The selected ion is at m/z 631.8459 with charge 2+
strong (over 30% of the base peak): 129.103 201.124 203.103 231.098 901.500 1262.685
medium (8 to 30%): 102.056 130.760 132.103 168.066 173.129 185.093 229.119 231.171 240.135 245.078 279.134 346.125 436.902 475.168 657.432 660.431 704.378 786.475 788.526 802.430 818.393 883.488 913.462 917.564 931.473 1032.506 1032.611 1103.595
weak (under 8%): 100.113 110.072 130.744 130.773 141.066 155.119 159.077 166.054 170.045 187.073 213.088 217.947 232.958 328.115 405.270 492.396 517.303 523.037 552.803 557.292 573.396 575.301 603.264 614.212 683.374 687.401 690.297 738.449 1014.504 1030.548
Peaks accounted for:
a2 203.10
b2 231.10
precursor 1262.69
TV internal 201.12
y2 231.17
b3 346.13
TV-CO internal 173.13
y1 132.10
y6 660.43
b8 931.47
b7 818.39
b8-H2O 913.46
immonium E 102.06
ED internal 245.08
y8 917.56
b4 475.17
y7 788.53
b3-H2O 328.12
b9-H2O 1014.50
b5 603.26
y5 573.40
b6 690.30
b2-H2O 213.09
b10-H2O++ 557.29
Top candidate: TEDEKSKLTVL
Chance of being right: 99%
Monoisotopic mass: 1261.6765 Da | Matched intensity: 53% | Cleavages seen: 9 of 10 | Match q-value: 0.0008 | Order not fixed by the main ion series: T1-E2

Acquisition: This one is from Homo sapiens. Conditions of this sample: material: leukemic blasts; clinical group: acute myeloid leukemia; extract: MHC class I peptides. The experiment did not involve protease digestion of the sample. The spectra were recorded on Q Exactive HF.